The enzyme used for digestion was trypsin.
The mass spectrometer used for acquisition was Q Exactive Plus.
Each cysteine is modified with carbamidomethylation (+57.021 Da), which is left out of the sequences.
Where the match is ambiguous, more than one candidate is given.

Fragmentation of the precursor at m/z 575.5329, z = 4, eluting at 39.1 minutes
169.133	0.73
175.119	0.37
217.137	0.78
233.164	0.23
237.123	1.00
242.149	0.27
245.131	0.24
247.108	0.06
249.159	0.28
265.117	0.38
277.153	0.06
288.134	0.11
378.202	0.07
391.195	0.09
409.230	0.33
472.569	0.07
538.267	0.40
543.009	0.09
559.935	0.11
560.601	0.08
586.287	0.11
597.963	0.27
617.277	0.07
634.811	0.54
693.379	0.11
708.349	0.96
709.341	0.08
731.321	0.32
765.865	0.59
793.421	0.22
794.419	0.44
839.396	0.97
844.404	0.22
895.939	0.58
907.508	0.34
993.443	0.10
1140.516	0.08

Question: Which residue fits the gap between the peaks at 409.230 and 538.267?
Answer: Observed difference: 129.037. Matching residue: glutamate (E). Residue mass: 129.043.

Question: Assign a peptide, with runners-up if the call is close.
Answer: IMTYLFDFPHGARPDEPHR
Confidence: 99%

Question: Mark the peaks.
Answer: y1 = 175.119, a2 = 217.137, int TY-CO = 237.123, b2 = 245.131, int TY-H2O = 247.108, int YL-CO = 249.159, int TY = 265.117, int YL = 277.153, int TYL = 378.202, y10+++ = 391.195, y3 = 409.230, y12+++ = 472.569, y4 = 538.267, y14+++ = 559.935, y10++ = 586.287, y11++ = 634.811, y12++ = 708.349, y13++ = 765.865, y14++ = 839.396, y15++ = 895.939